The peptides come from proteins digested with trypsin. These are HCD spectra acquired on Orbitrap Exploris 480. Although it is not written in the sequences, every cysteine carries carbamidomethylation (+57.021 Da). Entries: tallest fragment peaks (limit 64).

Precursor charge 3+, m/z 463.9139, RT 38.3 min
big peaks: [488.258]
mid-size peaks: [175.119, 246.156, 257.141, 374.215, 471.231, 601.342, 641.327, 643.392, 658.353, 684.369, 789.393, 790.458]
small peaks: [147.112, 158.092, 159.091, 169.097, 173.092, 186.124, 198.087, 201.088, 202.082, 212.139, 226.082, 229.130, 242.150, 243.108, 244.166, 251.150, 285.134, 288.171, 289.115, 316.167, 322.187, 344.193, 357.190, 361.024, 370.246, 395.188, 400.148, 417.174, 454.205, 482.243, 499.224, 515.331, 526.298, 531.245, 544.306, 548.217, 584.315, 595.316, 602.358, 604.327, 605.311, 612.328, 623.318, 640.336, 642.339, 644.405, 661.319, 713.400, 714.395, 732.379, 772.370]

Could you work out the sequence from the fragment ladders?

The neutral mass calculated from the precursor m/z 463.9139 and charge 3+ is 1388.720 Da.

The y-ion series, read from the C-terminus, with a start of 19.018 (water plus a proton):
y1 175.119: +156.101 = R
y2 246.156: +71.037 = A
y3 374.215: +128.059 = Q
y4 488.258: +114.043 = N
y5 601.342: +113.084 = L/I
y6 732.379: +131.037 = M
From the end of the y ladder to the whole peptide (MH+): 657.35 = an unassigned stretch

From a start of one proton (1.007), the b ions read from the N-terminal end:
b 370.246: +369.239 = an unassigned stretch
b 544.306: +174.060 = possibly S + S
b 658.353: +114.047 = N
b 789.393: +131.040 = M

Partial sequence: [369.239][174.060]NMLNQAR. Any L could be I.

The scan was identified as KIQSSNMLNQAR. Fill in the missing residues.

369.239: KIQ, 369.238 by calculation
174.060: SS, 174.064 by calculation
Its calculated mass is 1388.719 Da, and the precursor gives 1388.720.

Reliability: confident
Peak identities: y1-17 = 158.092 | y1 = 175.119 | internal SN = 202.082 | y2-17 = 229.130 | internal IQ = 242.150 | internal NQ = 243.108 | y2 = 246.156 | internal SSN = 289.115 | y3-17 = 357.190 | b3 = 370.246 | y3 = 374.215 | internal QSSN = 417.174 | y4-17 = 471.231 | y4 = 488.258 | b5-18 = 526.298 | b5 = 544.306 | y5-17 = 584.315 | y5 = 601.342 | b6-18 = 640.336 | b6-17 = 641.327 | b6 = 658.353 | y6 = 732.379 | b7-17 = 772.370 | b7 = 789.393